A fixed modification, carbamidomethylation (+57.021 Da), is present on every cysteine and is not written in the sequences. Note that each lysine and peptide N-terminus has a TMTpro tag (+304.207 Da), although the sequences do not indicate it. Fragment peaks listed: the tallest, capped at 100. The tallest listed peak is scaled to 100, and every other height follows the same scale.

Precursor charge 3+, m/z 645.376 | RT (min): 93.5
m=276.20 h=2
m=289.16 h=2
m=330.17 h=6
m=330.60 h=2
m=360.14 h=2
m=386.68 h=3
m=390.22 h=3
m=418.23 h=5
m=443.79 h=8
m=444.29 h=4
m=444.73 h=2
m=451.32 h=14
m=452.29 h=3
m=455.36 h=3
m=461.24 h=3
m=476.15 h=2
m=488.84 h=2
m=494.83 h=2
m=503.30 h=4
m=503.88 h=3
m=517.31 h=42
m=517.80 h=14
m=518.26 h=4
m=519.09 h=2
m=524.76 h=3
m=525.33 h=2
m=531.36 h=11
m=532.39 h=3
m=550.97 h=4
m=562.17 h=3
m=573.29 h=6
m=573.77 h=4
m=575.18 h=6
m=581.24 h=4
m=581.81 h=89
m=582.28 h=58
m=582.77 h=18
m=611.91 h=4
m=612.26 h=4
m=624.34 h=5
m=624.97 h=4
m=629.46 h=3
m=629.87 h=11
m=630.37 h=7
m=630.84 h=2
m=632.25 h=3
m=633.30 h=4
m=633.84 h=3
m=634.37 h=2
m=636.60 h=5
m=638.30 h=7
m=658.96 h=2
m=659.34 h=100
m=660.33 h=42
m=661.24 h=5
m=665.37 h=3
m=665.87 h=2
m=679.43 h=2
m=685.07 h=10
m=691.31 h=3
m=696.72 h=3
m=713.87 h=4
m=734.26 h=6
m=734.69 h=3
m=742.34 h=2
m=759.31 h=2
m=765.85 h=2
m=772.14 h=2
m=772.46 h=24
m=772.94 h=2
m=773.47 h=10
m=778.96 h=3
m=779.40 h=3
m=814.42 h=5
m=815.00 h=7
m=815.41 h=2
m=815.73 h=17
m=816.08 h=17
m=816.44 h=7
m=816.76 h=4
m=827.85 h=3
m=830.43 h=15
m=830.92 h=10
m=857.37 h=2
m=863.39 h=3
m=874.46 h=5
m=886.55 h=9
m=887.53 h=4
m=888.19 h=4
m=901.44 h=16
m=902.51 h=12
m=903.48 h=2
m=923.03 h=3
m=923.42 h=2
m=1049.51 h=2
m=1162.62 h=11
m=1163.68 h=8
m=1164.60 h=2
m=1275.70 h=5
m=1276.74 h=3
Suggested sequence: IIIQNFEIPTTANR (confident)
Molecular formula: C81[13C]7H145N21[15N]2O25
Calculated monoisotopic mass: 1933.0958 Da
Order not fixed by the main ion series: I3-N5, E7-I8, P9-T10, N13-R14
Assignments:
289.16	y2
360.14	y3
418.23	b1
451.32	y8++
461.24	y4
517.31	b6++
524.76	y9++
531.36	b2
532.39	b2 isotope
581.81	y10++ or b7++
629.87	b8-H2O++ or b8-NH3++
659.34	y6
660.33	y6 isotope
772.46	y7 or b4
886.55	b5
887.53	b5 isotope
901.44	y8
902.51	y8 isotope
1162.62	b7 or y10
1275.70	b8
1276.74	b8 isotope

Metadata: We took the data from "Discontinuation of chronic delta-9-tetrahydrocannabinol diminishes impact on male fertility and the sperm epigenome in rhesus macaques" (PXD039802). The sample was obtained from Macaca mulatta. Sample conditions: run type: fraction series; material: seminal fluid; mixed conditions: pre-THC, moderate THC, heavy THC and post-discontinuation samples plus pooled reference. Proteins were subjected to digestion with trypsin. MS/MS acquired on Orbitrap Fusion. Low-resolution MS/MS; allow 0.5 m/z on fragment masses.